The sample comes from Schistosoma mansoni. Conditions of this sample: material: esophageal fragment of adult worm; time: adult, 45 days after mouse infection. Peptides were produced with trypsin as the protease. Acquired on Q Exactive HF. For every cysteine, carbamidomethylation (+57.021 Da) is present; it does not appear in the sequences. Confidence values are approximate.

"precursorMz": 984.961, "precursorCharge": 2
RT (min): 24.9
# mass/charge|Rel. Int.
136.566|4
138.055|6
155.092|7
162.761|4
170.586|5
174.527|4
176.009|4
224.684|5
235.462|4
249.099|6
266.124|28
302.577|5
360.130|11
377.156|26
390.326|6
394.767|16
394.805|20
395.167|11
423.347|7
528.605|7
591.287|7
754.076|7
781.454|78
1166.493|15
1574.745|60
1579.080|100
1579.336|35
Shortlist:
- HQEPVIVDDDTSDKENK, good
Formula: C81H129N23O34; Theoretical neutral mass: 1967.9072 Da; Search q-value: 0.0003; Protein's organism: Schistosoma mansoni; Neutral mass: 1967.907 Da
Matched peaks:
- 249.099: b2-NH3
- 266.124: b2
- 377.156: b3-H2O
- 395.167: b3
- 591.287: b5
- 1574.745: y14